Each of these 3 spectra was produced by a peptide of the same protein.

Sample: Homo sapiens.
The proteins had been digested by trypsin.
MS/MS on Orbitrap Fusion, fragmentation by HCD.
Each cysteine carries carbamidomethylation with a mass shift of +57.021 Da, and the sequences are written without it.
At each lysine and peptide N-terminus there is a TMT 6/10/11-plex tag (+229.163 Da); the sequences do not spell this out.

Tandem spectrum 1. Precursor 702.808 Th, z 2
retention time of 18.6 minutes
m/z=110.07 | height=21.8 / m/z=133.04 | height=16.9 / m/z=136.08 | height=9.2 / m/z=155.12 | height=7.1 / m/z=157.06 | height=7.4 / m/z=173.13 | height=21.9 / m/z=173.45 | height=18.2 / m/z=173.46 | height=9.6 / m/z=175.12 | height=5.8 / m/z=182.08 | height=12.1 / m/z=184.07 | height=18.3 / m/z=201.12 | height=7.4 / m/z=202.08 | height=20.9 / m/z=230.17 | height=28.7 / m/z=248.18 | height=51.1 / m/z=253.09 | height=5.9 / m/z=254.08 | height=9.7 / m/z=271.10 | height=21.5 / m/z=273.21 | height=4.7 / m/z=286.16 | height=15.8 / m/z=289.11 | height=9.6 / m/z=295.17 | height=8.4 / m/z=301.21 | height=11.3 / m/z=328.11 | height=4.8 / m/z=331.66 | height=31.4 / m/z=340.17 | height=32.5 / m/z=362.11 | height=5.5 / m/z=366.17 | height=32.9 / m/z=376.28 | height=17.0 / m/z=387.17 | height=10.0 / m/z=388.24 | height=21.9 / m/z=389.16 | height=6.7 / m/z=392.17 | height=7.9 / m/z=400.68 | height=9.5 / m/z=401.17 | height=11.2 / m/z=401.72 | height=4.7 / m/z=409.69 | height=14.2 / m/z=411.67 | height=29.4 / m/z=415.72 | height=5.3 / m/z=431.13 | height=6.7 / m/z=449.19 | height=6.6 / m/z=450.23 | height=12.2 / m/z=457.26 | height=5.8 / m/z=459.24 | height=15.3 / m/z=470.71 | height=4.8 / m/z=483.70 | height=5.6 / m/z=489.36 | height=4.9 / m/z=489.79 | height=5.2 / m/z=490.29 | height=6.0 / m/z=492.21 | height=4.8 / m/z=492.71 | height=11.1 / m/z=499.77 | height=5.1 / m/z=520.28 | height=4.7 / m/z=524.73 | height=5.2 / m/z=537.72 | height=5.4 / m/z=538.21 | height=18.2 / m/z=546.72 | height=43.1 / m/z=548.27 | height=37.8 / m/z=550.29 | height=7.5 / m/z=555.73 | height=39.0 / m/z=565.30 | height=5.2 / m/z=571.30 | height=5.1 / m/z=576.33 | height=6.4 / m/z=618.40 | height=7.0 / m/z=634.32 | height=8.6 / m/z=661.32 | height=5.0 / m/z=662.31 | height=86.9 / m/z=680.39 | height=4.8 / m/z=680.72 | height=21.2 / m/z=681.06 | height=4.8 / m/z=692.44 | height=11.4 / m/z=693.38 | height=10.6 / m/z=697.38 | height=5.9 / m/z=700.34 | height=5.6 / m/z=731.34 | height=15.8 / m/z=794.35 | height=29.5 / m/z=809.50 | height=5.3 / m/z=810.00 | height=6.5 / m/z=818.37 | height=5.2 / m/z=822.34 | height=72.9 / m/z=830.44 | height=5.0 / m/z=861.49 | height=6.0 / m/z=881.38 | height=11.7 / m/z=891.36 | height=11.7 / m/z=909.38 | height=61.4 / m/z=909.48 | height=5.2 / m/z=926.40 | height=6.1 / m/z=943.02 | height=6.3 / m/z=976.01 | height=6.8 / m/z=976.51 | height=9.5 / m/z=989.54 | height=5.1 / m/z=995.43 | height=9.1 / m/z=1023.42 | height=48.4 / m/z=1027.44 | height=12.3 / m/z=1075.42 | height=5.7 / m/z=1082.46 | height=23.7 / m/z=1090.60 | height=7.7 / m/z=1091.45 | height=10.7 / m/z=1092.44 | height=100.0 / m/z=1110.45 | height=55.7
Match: ASCNCSNSIY [99%]
Interpreted peaks: 182.08 -> y1, 295.17 -> y2, 301.21 -> b1, 388.24 -> b2, 548.27 -> b3, 662.31 -> b4, 822.34 -> b5, 909.38 -> b6, 1023.42 -> b7, 1110.45 -> b8, 891.36 -> b6-H2O, 1092.44 -> b8-H2O, 273.21 -> a1, 520.28 -> a3, 634.32 -> a4, 794.35 -> a5, 881.38 -> a6, 1082.46 -> a8, 271.10 -> int. SNS-H2O, 289.11 -> int. SNS, 362.11 -> int. SCN, 133.04 -> immonium C(cam), 136.08 -> immonium Y, 230.17 -> intact tag

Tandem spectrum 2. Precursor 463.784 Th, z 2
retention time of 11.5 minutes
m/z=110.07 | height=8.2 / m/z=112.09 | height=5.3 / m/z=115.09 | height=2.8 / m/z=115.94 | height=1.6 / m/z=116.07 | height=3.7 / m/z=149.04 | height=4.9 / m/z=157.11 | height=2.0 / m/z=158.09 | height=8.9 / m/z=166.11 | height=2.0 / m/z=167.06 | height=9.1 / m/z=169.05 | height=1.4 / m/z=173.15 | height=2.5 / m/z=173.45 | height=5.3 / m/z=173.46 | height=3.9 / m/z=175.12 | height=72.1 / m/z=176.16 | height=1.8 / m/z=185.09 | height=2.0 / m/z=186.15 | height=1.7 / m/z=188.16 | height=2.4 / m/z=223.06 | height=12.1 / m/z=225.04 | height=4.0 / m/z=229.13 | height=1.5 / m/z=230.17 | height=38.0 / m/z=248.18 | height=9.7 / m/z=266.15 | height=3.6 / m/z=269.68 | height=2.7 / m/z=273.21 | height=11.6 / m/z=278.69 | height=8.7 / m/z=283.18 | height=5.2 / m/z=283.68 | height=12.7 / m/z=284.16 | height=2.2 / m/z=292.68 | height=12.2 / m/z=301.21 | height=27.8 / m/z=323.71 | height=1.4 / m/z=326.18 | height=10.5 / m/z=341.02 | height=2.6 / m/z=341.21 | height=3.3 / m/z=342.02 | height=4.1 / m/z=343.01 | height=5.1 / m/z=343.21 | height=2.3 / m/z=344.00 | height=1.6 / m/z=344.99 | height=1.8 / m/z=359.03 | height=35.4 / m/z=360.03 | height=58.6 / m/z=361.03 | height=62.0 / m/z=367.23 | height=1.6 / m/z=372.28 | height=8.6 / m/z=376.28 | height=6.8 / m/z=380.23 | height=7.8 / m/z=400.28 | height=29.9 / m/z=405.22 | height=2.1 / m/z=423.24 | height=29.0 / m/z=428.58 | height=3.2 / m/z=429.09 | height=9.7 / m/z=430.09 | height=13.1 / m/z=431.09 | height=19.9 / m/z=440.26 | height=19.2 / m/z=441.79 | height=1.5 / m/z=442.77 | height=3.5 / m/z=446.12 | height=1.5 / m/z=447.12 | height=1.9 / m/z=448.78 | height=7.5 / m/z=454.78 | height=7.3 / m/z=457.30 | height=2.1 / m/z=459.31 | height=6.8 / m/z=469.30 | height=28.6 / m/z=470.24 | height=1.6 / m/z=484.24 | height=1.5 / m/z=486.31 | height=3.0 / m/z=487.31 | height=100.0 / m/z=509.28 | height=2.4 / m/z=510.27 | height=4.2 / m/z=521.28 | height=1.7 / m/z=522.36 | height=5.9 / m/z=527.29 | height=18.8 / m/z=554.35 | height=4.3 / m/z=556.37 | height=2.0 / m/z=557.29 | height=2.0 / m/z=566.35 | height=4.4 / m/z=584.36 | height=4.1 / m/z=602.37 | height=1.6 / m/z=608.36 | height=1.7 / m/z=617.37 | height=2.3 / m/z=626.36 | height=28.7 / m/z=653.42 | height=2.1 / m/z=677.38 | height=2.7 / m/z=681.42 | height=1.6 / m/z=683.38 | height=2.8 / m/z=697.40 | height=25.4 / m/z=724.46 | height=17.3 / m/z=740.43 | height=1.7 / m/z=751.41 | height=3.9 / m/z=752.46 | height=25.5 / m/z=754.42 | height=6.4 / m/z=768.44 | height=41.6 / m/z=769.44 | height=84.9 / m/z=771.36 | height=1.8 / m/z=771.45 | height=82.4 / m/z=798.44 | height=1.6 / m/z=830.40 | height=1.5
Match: AVSPPAR [99%]
Interpreted peaks: 175.12 -> y1, 343.21 -> y3, 440.26 -> y4, 527.29 -> y5, 626.36 -> y6, 301.21 -> b1, 400.28 -> b2, 487.31 -> b3, 584.36 -> b4, 681.42 -> b5, 752.46 -> b6, 157.11 -> y1-H2O, 158.09 -> y1-NH3, 229.13 -> y2-NH3, 326.18 -> y3-NH3, 423.24 -> y4-NH3, 509.28 -> y5-H2O, 510.27 -> y5-NH3, 608.36 -> y6-H2O, 469.30 -> b3-H2O, 566.35 -> b4-H2O, 273.21 -> a1, 372.28 -> a2, 459.31 -> a3, 556.37 -> a4, 653.42 -> a5, 724.46 -> a6, 454.78 -> parent-H2O 2+, 266.15 -> int. PPA, 284.16 -> int. VSP, 112.09 -> immonium R-NH3, 230.17 -> intact tag

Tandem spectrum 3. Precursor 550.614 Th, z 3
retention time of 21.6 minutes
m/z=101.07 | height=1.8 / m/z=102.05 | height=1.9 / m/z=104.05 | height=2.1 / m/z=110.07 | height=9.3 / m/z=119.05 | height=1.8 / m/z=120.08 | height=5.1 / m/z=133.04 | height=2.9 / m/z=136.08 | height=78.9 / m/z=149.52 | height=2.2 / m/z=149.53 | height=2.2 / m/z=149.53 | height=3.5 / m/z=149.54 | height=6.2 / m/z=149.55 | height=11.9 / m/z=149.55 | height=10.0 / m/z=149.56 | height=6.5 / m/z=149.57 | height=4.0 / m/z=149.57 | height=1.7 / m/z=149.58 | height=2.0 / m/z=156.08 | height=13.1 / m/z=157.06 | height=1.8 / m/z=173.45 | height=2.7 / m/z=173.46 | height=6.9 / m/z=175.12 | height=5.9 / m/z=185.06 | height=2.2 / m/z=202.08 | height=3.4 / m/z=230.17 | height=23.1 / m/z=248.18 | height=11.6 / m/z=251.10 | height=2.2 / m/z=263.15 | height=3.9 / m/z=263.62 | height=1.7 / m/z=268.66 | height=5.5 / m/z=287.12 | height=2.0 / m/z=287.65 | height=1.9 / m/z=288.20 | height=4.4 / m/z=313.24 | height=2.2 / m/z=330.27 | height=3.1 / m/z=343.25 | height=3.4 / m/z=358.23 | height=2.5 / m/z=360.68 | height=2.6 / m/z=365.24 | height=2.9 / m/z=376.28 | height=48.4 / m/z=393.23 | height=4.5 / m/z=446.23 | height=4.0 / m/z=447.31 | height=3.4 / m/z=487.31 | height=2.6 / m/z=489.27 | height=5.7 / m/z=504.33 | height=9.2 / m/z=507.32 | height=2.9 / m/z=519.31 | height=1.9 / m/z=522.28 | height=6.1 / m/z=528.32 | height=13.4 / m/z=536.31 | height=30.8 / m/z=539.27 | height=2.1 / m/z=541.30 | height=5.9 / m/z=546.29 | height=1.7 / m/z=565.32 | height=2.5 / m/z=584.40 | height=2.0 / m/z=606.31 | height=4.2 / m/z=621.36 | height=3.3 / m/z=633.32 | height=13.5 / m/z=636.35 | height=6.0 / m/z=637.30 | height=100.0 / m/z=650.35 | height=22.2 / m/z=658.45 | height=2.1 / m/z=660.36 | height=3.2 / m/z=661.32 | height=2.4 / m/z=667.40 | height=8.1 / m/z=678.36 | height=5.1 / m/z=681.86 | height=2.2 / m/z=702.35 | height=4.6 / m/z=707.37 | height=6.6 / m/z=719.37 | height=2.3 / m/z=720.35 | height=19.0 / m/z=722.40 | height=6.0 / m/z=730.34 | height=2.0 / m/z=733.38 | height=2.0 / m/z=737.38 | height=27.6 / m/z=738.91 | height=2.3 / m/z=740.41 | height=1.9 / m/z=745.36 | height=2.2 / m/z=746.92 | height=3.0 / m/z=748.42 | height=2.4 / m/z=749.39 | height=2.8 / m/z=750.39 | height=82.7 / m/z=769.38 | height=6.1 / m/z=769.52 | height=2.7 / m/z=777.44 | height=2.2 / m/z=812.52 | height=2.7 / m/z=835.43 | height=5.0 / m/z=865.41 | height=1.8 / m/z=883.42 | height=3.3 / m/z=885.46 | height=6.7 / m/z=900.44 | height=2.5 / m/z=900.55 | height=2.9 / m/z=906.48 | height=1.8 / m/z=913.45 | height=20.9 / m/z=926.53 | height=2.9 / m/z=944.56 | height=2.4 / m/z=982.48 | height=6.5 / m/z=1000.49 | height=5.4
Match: YEDLYSNCK [99%]
Interpreted peaks: 376.28 -> y1, 536.31 -> y2, 268.66 -> y2 2+, 650.35 -> y3, 737.38 -> y4, 900.44 -> y5, 393.23 -> b1, 522.28 -> b2, 637.30 -> b3, 750.39 -> b4, 913.45 -> b5, 1000.49 -> b6, 633.32 -> y3-NH3, 719.37 -> y4-H2O, 720.35 -> y4-NH3, 360.68 -> y4-NH3 2+, 883.42 -> y5-NH3, 982.48 -> b6-H2O, 365.24 -> a1, 722.40 -> a4, 885.46 -> a5, 202.08 -> int. SN, 251.10 -> int. YS, 102.05 -> immonium E, 133.04 -> immonium C(cam), 136.08 -> immonium Y, 230.17 -> intact tag

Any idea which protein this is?
Cysteine-rich secretory protein 3 (CRISP3, P54108).

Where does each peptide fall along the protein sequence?
AVSPPAR (52-58), YEDLYSNCK (209-217), ASCNCSNSIY (236-245).

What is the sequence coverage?
Of 245 residues, they cover 26 (11%).